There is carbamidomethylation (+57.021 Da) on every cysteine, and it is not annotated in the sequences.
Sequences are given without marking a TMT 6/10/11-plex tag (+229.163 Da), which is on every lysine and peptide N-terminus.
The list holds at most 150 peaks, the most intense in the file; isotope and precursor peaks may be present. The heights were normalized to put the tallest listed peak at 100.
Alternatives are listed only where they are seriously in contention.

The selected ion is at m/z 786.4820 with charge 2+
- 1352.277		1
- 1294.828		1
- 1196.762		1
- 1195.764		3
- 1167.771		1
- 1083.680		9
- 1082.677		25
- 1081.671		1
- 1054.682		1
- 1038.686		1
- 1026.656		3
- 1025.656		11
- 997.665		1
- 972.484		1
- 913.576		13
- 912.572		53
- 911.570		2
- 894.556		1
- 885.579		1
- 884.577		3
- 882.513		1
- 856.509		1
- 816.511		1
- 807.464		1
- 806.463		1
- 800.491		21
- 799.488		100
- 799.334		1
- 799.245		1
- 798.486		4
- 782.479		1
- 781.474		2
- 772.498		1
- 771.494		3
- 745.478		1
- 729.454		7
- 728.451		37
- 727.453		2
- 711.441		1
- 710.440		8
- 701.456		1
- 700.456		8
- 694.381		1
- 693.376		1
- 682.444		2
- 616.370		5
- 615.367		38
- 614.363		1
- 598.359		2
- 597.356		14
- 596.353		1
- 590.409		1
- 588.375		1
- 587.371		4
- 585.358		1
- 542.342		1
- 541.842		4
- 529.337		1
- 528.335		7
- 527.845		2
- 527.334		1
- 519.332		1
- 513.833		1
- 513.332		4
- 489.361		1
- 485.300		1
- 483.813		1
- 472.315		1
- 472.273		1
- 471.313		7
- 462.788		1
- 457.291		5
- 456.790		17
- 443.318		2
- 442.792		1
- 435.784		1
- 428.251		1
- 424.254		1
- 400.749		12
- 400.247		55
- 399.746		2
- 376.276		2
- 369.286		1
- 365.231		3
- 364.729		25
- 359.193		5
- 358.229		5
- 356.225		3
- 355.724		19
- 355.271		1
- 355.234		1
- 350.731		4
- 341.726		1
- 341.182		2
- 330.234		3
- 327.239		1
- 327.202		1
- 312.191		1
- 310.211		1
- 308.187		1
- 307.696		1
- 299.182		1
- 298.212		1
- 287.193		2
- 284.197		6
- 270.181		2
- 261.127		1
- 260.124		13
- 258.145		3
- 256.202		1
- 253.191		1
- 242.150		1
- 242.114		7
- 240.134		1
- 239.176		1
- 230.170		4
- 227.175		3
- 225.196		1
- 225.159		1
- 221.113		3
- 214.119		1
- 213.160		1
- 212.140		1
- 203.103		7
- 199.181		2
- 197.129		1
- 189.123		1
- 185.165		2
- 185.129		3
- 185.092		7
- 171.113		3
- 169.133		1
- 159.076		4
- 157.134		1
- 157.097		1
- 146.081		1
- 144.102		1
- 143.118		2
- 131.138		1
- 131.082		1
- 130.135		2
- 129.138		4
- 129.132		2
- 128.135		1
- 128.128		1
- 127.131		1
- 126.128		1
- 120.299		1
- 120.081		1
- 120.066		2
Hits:
* GALGSIALLGLVGTT (confidence 99%)
Modified residues: only the fixed ones
Chemical formula: C68[13C]4H127N16[15N]O21
Calculated mass: 1570.9497 Da
Error: -0.2 ppm
Share of listed intensity explained: 69%
Cleavages seen: 14 of 14
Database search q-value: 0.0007
Organism: Homo sapiens
Precursor neutral mass: 1570.949 Da
Peptide ends: one end was not made by the enzyme
Order taken from the database: none
Explained peaks: 120.07 (y1), 221.11 (y2), 287.19 (b1), 358.23 (b2), 471.31 (b3), 528.34 (b4), 615.37 (b5), 728.45 (b6), 799.49 (b7), 912.57 (b8), 1025.66 (b9), 1082.68 (b10), 1195.76 (b11), 1294.83 (b12), 203.10 (y2-H2O), 260.12 (y3-H2O), 359.19 (y4-H2O), 472.27 (y5-H2O), 597.36 (b5-H2O), 710.44 (b6-H2O), 781.47 (b7-H2O), 894.56 (b8-H2O), 330.23 (a2), 443.32 (a3), 587.37 (a5), 700.46 (a6), 771.49 (a7), 884.58 (a8), 997.67 (a9), 1054.68 (a10), 1167.77 (a11), 131.08 (int GT-CO), 143.12 (int LG-CO), 157.10 (int VG), 157.13 (int AL-CO), 159.08 (int GT), 171.11 (int LG), 185.13 (int AL), 185.17 (int LV-CO), 199.18 (int LL-CO), 213.16 (int LV), 227.18 (int LL), 240.13 (int LGS-H2O), 242.15 (int ALG), 258.15 (int LGS), 270.18 (int GLV), 284.20 (int LLG), 298.21 (int IAL), 327.20 (int GLVG), 355.23 (int ALLG), 230.17 (intact tag), 126.13 (reporter), 127.13 (reporter), 128.13 (reporter), 128.14 (reporter), 129.13 (reporter), 129.14 (reporter), 130.14 (reporter), 131.14 (reporter), 261.13 (y3-H2O isotope), 472.32 (b3 isotope), 529.34 (b4 isotope), 588.38 (a5 isotope), 598.36 (b5-H2O isotope), 616.37 (b5 isotope), 701.46 (a6 isotope), 711.44 (b6-H2O isotope), 729.45 (b6 isotope), 772.50 (a7 isotope), 782.48 (b7-H2O isotope), 800.49 (b7 isotope), 885.58 (a8 isotope), 913.58 (b8 isotope), 1026.66 (b9 isotope), 1083.68 (b10 isotope), 1196.76 (b11 isotope)

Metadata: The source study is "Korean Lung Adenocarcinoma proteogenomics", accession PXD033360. Species sampled: Homo sapiens. Experimental condition: material: lung tissue; clinical group: never-smoker lung adenocarcinoma without EGFR or ALK alteration; extract: tryptic peptides, high-pH reversed-phase fraction, global proteome; fraction: 5. enzyme=trypsin. MS/MS on Q Exactive, fragmentation by HCD.